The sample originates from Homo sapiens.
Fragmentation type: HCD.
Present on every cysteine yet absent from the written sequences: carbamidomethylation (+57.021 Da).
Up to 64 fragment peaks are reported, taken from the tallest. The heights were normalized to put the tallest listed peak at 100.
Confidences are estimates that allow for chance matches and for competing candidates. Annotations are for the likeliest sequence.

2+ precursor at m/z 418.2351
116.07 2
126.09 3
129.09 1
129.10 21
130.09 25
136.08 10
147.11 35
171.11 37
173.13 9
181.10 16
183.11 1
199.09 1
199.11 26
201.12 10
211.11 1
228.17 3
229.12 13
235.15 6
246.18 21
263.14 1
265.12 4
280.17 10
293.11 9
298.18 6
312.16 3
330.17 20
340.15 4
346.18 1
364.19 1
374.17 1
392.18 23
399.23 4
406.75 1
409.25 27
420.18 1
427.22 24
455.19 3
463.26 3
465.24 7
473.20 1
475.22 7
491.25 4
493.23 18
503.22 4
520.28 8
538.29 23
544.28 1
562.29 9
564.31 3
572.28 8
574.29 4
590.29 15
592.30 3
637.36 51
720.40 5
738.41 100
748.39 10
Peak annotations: 147.11 -> y1 +K, 246.18 -> y2 +V, 409.25 -> y3 +Y, 538.29 -> y4 +E, 637.36 -> y5 +V, 738.41 -> y6 +T, 199.11 -> b2 +PT, 298.18 -> b3 +V, 427.22 -> b4 +E, 590.29 -> b5 +Y, 129.10 -> y1-H2O, 130.09 -> y1-NH3, 228.17 -> y2-H2O, 520.28 -> y4-H2O, 720.40 -> y6-H2O, 181.10 -> b2-H2O, 280.17 -> b3-H2O, 572.28 -> b5-H2O, 171.11 -> a2, 399.23 -> a4, 562.29 -> a5, 173.13 -> internal TV-CO, 183.11 -> internal TV-H2O, 201.12 -> internal TV, 211.11 -> internal VE-H2O, 229.12 -> internal VE, 235.15 -> internal YV-CO, 263.14 -> internal YV, 265.12 -> internal EY-CO, 293.11 -> internal EY, 312.16 -> internal TVE-H2O, 330.17 -> internal TVE, 374.17 -> internal VEY-H2O, 392.18 -> internal VEY, 491.25 -> internal VEYV, 493.23 -> internal TVEY, 136.08 -> imm Y
Candidate: PTVEYVK
Certainty: near certain, 99%
PTMs: none
Calculated mass: 834.4487 Da
Cleavages seen: 6 of 6
Source protein: Breast cancer anti-estrogen resistance protein 3 (BCAR3, O75815)
Position in protein: 113-119
Neutral mass: 834.456 Da
Residues the ladder does not order: none